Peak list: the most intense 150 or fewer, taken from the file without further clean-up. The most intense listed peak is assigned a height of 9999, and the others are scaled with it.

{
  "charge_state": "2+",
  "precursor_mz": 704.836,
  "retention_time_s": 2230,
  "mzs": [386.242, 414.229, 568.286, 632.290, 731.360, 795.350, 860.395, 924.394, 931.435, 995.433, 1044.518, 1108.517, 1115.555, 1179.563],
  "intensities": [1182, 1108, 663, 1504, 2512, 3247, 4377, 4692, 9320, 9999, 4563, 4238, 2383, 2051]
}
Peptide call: TGAALAEYFM[Oxidation]YR
Probability correct: 99%
Mods: oxidation on M10; Theoretical neutral mass: 1407.6493 Da; Intensity explained: 91%; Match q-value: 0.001; Organism: Arabidopsis thaliana; Neutral mass: 1407.657 Da; Order not fixed by the main ion series: T1-A3, F9-R12
Ion assignments: y4-64 (568.286), y4 (632.290), y5 (795.350), y6-64 (860.395), y6 (924.394), y7-64 (931.435), y7 (995.433), y8-64 (1044.518), y8 (1108.517), y9-64 (1115.555), y9 (1179.563)

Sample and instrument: The origin of the sample is Arabidopsis thaliana. Conditions of this sample: strain: Col-0; time: 2.5 weeks growth; medium: soil, 16 hour photoperiod. Protease for the digest: trypsin. Instrument used: Q Exactive.